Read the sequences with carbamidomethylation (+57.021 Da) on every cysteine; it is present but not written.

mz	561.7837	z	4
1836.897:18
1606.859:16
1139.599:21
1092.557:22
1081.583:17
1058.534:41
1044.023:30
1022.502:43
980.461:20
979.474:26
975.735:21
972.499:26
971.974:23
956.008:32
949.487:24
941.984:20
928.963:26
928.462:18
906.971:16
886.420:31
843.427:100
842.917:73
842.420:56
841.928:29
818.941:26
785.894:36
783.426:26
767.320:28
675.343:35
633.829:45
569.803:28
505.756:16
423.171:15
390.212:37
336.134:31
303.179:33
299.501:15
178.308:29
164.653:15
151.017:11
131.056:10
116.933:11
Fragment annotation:
| m/z | ion |
|---|---|
| 303.179 | z3 +TAK |
| 390.212 | z4 +S |
| 675.343 | z7 +TPS |
| 505.756 | z10^2+ +HPT |
| 569.803 | z11^2+ +K |
| 633.829 | z12^2+ +Q |
| 783.426 | z15^2+ +SLV |
| 818.941 | z16^2+ +A |
| 336.134 | c3 +NM(+15.99)G |
| 423.171 | c4 +S |
| 767.320 | c7 +WAS |
| 979.474 | c9 +LV |
| 785.894 | c14^2+ |
| 928.462 | c17^2+ +TPS |
| 971.974 | c18^2+ +S |
| 1022.502 | c19^2+ +T |
| 928.963 | c17^2+ M+1 |
Peptide matches:
  NM(+15.99)GSWASLVQKHPTTPSSTAK - high, 99%
Elemental formula: C96H154N28O32S; Matched intensity: 41%; Bonds covered: 12 of 20; Species: Homo sapiens; Precursor neutral mass: 2243.106 Da; Residues whose order the peaks leave open: N1-G3, L8-V9, H12-T14, T15-S17, A20-K21

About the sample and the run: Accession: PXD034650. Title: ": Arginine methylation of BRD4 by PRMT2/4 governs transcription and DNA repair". Organism(s): Homo sapiens. The study asks how PRMT2/4-mediated arginine methylation regulates BRD4 in transcription and DNA repair. Myc-BRD4 expressed in HEK293T cells was immunoprecipitated, gel-separated and digested to map arginine methylation sites by LC-MS/MS. Proteolysis: trypsin. Fragment spectra were generated by ETD and measured on Orbitrap Fusion Lumos.